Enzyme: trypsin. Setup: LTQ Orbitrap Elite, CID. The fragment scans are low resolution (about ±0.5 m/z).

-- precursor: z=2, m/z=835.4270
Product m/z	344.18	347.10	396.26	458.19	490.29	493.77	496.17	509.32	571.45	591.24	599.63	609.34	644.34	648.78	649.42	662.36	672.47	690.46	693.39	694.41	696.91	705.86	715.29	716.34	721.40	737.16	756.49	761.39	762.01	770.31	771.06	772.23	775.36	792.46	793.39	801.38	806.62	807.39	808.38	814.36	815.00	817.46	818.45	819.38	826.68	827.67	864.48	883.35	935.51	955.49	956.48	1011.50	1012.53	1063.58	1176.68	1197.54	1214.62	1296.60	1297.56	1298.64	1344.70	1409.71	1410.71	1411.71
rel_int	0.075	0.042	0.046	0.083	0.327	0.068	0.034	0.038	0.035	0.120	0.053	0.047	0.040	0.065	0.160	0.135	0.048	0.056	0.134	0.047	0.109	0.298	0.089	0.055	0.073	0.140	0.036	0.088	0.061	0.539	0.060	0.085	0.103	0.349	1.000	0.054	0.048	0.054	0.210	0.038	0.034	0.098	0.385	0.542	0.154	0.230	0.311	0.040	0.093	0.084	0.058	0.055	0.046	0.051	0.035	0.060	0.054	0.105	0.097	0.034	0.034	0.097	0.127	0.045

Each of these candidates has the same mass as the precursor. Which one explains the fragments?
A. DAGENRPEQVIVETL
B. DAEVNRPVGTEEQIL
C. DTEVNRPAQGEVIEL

Candidate C.

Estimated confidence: 0.99
Peaks accounted for: y9 at 955.49, b6 at 715.29, b8 at 883.35, b9 at 1011.50, b11 at 1197.54, b12 at 1296.60, b13 at 1409.71, b14++ or y7-NH3 at 770.31, p-H2O++ at 826.68, y9 M+1 at 956.48, b12 M+1 at 1297.56